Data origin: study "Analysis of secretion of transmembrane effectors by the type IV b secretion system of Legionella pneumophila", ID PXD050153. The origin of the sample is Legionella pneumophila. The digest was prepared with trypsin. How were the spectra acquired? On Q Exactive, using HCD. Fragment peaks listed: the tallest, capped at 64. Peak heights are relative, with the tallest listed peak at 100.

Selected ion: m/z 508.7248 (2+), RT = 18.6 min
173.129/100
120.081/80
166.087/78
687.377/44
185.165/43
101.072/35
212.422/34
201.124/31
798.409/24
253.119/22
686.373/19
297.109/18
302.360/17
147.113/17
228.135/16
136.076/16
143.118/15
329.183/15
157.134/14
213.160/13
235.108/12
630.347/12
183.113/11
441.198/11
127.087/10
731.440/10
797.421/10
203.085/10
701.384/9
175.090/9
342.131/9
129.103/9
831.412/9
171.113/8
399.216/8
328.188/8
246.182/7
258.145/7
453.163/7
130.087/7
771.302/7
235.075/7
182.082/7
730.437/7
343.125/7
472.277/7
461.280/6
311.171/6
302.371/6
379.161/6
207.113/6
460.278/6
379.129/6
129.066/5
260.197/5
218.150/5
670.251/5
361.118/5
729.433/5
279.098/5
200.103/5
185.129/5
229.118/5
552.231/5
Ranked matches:
  AGVTGSM(ox)SGSF	firm, 99%
Molecular formula: C41H65N11O17S
Calculated mass: 1015.4281 Da
Precursor error: +6.9 ppm
Matched intensity: 31%
Observed mass: 1015.435 Da
Termini: one end was not made by the enzyme
Stretches of unproven order: A1-G2, G5-G9
Ions assigned:
- y1, 166.087
- y2, 253.119
- b2, 129.066
- b3, 228.135
- b4, 329.183
- y2-H2O, 235.108
- y4-H2O, 379.161
- y7-H2O, 670.251
- y8-H2O, 771.302
- b4-H2O, 311.171
- a2, 101.072
- GVT internal, 258.145
- GSM(ox)S internal, 379.129
- imm F, 120.081